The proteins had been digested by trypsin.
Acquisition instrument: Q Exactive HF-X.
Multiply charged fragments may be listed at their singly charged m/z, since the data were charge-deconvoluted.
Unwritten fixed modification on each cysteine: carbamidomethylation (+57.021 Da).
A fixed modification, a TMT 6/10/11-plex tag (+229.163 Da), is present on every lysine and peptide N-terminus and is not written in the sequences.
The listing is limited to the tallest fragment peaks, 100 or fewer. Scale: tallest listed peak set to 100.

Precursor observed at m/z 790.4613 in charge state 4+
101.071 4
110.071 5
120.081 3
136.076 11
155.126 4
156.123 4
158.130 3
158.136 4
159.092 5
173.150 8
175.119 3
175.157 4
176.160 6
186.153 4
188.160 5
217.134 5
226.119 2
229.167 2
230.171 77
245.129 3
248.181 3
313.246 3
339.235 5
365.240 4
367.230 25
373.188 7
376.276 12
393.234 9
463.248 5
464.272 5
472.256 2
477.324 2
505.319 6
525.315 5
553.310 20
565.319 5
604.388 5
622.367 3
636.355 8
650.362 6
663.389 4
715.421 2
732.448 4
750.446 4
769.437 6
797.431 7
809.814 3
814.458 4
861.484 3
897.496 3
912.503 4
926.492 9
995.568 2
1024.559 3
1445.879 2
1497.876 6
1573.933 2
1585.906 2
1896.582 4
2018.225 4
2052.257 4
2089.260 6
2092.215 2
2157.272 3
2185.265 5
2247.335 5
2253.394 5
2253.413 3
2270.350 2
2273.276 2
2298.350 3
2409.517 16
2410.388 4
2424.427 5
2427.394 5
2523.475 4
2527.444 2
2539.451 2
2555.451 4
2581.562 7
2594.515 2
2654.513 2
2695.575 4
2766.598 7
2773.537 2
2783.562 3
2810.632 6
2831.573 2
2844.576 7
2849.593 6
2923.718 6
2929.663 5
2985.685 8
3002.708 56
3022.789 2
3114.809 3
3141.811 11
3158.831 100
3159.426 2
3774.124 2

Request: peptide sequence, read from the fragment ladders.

The 4+ precursor ion, m/z 790.4613, has neutral mass 3157.816 Da.

y series (read from the C-terminus; start 19.018, water plus a proton):
y1 376.276: +357.258 = K(+229.16)
y2 505.319: +129.043 = E
y3 604.388: +99.069 = V
y4 732.448: +128.060 = Q
y5 861.484: +129.036 = E
y(n) 1445.879: +584.395 = an unread stretch
y(n) 1573.933: +128.054 = Q
y(n) 2018.225: +444.292 = a gap that fits K(+229.16) + S (order open)
y(n) 2089.260: +71.035 = A
y(n) 2247.335: +158.075 = a gap that fits A + S, or G + T (order open)
y(n) 2410.388: +163.053 = Y
y(n) 2523.475: +113.087 = L/I
y(n) 2594.515: +71.040 = A
y(n) 2695.575: +101.060 = T
y(n) 2766.598: +71.023 = A
Taking the last y ion from MH+ leaves 392.23 = Y with the terminal +229.16

Stepping through the b ions from the N-terminus, beginning from a proton (1.007):
b1 393.234: +392.227 = Y with the terminal +229.16
b2 464.272: +71.038 = A
b3 565.319: +101.047 = T
b4 636.355: +71.036 = A
b6 912.503: +276.148 = a gap that fits L/I + Y (order open)
b(n) 1585.906: +673.403 = an unread stretch
b(n) 2185.265: +599.359 = an unread stretch
b(n) 2298.350: +113.085 = L/I
b(n) 2427.394: +129.044 = E
b(n) 2555.451: +128.057 = Q
b(n) 2654.513: +99.062 = V
b(n) 2783.562: +129.049 = E
Remaining mass between the last b ion and MH+ - H2O: 357.25 = K(+229.16)

Given the precursor mass, the b ion at 2185.265 and the y ion at 1445.879 break bonds that are 471.31 apart: a gap that fits K(+229.16) + N (order open)

These steps get as far as YATALY<158.075>A<444.292>Q<471.31>LEQVEK, leaving the gaps open. L stands for leucine or isoleucine, which have the same mass.

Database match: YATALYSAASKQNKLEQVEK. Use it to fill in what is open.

SA accounts for the 158.075 gap (calc. 158.069).
SK[TMT6plex] accounts for the 444.292 gap (calc. 444.290).
NK[TMT6plex] accounts for the 471.31 gap (calc. 471.301).
Calculated mass 3157.816 Da; observed 3157.816 Da.

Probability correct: 99%
Peak identities: precursor = 3158.831; intact tag = 230.171; y1 = 376.276; Y immonium = 136.076; b1 = 393.234; b4 = 636.355; y19 = 2766.598; y2 = 505.319; y12 = 2089.260; y9(3+) = 525.315; y14 = 2247.335; b16 = 2427.394; b14 = 2185.265; b3 = 565.319; b2 = 464.272; y3 = 604.388; y15 = 2410.388; y11 = 2018.225; b17 = 2555.451; y18 = 2695.575; a1 = 365.240; y4 = 732.448; Q immonium = 101.071; b6 = 912.503; y16 = 2523.475; y5 = 861.484; b15 = 2298.350; a14 = 2157.272; b19 = 2783.562; b18 = 2654.513; a17 = 2527.444; y9 = 1573.933; y8 = 1445.879; y17 = 2594.515; a15 = 2270.350; y4-NH3 = 715.421; b11 = 1585.906